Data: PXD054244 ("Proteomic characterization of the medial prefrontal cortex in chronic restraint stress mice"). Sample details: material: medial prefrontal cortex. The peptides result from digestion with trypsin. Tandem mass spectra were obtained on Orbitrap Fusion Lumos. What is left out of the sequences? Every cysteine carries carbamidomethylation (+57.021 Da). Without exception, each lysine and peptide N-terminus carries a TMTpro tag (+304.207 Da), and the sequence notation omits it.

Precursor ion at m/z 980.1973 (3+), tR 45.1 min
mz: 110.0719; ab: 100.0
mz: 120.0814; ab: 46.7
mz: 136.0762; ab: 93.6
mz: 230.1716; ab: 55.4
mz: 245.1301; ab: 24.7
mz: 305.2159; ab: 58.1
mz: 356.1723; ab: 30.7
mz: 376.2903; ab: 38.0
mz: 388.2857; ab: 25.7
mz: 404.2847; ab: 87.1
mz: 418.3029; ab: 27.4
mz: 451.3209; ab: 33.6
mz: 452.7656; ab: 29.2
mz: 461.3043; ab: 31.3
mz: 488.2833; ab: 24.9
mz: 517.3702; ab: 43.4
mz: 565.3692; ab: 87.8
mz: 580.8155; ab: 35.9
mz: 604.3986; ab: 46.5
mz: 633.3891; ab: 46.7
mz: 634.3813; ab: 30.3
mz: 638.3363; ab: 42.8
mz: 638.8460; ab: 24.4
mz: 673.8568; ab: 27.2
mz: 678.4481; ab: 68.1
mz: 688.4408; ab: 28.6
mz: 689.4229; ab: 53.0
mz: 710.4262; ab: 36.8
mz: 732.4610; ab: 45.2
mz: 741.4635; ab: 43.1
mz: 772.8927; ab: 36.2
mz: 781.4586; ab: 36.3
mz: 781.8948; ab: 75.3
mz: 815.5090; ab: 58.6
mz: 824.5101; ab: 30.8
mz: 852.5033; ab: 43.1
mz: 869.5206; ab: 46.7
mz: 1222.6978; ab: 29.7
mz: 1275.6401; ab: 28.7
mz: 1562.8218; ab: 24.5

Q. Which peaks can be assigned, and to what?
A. y1 at 451.3209, y2 at 565.3692, y3 at 678.4481, y4 at 815.5090, b1 at 404.2847, b2 at 517.3702, b3 at 604.3986, b4 at 741.4635, b5^2 at 452.7656, b6^2 at 488.2833, b9^2 at 638.3363, b10^2 at 673.8568, b12^2 at 781.8948, b12-H2O^2 at 772.8927, a1 at 376.2903, int(PF) at 245.1301, int(AFH) at 356.1723, imm H at 110.0719, imm F at 120.0814, imm Y at 136.0762, intact tag at 305.2159

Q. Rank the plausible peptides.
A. VISHYAGQDATDPFVAFHINK
How sure: 99%
Lower-ranked matches: none

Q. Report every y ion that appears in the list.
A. y1, y2, y3 and y4.

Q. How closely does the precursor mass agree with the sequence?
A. Since the calculated m/z is 980.1951, the error works out to +2.3 ppm.

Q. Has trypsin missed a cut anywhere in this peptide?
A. No site was missed.